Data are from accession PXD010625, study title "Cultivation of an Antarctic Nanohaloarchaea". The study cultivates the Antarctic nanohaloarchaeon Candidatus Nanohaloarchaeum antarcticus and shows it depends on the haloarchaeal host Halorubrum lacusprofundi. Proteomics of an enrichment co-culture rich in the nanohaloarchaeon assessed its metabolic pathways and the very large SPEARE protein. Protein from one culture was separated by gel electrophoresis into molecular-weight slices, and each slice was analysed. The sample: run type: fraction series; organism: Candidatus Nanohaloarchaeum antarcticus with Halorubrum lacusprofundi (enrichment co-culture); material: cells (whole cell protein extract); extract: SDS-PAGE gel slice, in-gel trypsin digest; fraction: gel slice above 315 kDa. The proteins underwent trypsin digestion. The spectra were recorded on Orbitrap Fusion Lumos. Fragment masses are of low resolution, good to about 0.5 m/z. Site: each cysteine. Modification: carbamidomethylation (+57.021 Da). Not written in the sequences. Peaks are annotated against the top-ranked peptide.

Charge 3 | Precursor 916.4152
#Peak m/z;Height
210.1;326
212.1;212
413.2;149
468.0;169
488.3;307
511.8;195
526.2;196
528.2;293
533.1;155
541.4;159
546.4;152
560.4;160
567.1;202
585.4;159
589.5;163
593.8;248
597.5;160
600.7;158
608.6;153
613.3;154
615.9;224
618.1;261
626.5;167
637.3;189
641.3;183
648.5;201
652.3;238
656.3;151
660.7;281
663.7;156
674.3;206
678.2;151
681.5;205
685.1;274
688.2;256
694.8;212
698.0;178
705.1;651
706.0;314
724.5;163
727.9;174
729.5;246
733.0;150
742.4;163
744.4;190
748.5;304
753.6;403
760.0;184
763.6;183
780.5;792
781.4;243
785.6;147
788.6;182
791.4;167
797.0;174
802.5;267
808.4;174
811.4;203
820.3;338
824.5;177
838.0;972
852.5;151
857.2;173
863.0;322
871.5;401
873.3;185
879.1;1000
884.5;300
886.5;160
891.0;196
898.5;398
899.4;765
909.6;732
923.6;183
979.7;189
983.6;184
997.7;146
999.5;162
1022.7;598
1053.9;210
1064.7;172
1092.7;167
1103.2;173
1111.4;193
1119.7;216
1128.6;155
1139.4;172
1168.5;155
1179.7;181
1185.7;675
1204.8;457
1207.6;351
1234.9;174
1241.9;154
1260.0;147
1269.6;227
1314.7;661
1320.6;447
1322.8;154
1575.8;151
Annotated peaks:
ion	m/z
y(4)	488.3
y(6)	780.5
y(7)	909.6
y(8)	1022.7
y(9)	1185.7
y(10)	1314.7
y(14)^2	886.5
y(20)^2	1204.8
y(22)^3	879.1
b(6)	641.3
b(12)	1320.6
b(8)-18	871.5
y(6) iso1	781.4
ID: IPEGEDFTSDDNIEYLEYEGQRK, probability 0.99
Modifications: none; Elemental formula: C119H175N29O46; Theoretical neutral mass: 2746.2246 Da